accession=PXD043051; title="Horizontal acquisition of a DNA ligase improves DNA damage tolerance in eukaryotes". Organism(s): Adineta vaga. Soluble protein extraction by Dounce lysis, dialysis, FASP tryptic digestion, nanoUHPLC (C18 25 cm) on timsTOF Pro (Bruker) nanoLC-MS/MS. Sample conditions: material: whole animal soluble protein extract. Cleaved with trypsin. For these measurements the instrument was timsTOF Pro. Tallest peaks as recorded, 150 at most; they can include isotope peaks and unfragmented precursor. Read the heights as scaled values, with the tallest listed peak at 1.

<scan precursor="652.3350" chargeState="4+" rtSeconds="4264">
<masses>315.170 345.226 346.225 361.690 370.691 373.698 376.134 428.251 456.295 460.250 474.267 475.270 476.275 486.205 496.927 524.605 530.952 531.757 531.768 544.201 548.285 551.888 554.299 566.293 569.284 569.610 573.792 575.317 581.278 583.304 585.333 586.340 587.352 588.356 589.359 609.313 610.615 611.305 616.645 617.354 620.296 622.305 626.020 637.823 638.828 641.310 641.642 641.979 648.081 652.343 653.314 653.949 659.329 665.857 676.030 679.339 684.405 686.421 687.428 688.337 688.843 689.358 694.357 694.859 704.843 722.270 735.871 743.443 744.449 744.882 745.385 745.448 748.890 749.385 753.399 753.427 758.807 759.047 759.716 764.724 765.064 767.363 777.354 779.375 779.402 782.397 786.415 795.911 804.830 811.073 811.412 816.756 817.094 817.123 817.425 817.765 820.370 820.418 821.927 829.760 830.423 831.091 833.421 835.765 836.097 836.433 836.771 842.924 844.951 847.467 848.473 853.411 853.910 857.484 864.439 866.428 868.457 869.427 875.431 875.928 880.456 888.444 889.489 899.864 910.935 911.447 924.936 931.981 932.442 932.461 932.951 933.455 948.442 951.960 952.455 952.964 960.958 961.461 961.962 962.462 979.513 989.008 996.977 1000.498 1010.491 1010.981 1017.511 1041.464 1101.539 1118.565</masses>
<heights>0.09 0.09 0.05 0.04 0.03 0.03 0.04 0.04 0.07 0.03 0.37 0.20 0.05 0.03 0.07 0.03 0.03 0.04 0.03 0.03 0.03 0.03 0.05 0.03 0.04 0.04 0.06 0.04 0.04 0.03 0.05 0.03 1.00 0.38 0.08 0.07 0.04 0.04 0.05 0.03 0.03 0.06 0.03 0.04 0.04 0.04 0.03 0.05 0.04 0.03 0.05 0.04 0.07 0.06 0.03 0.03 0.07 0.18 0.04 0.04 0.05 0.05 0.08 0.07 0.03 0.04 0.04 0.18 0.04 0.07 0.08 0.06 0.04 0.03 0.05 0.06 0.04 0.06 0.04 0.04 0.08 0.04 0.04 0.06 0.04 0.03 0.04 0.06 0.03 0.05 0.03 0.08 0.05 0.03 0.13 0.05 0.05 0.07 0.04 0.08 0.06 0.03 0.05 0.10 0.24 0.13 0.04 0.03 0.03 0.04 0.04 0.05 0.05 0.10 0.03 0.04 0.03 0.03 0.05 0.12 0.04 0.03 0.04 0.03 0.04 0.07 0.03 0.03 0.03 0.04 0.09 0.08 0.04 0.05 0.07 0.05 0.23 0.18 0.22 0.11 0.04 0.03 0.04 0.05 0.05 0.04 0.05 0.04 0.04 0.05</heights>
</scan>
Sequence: TGGVLDSHLVMHQLTC[+57.0215]NGVLEGIR (high, 98%)
Modifications: carbamidomethylation on C16
Chemical formula: C110H184N34O35S2
Error: +0.2 ppm
Bond coverage: 18 of 23
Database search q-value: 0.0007
Identified fragments: 315.170 (b4) | 345.226 (y3) | 428.251 (b5) | 474.267 (y4) | 475.270 (y4+i) | 476.275 (y4+2i) | 496.927 (b14^3) | 587.352 (y5) | 588.356 (y5+i) | 589.359 (y5+2i) | 648.081 (precursor-NH3^4) | 679.339 (b13-H2O^2) | 686.421 (y6) | 687.428 (y6+i) | 688.337 (b13^2) | 688.843 (b13^2+i) | 743.443 (y7) | 744.449 (y7+i) | 744.882 (b14^2) | 745.385 (b14^2+i) | 748.890 (y13^2) | 749.385 (y13^2+i) | 764.724 (y20^3) | 765.064 (y20^3+i) | 767.363 (b8) | 786.415 (b15-H2O^2) | 816.756 (y22^3) | 817.094 (y22^3+i) | 817.425 (y22^3+2i) | 817.765 (y22^3+3i) | 835.765 (y23^3) | 836.097 (y23^3+i) | 836.433 (y23^3+2i) | 836.771 (y23^3+3i) | 857.484 (y8) | 866.428 (b16-H2O^2) | 875.431 (b16^2) | 880.456 (b9) | 932.442 (b17^2) | 951.960 (b18-H2O^2) | 952.455 (b18-NH3^2) | 952.964 (b18-NH3^2+i) | 960.958 (b18^2) | 961.461 (b18^2+i) | 961.962 (b18^2+2i) | 962.462 (b18^2+3i) | 979.513 (b10) | 989.008 (y17^2) | 1000.498 (y9-NH3) | 1010.491 (b19^2) | 1017.511 (y9) | 1101.539 (y10-NH3) | 1118.565 (y10)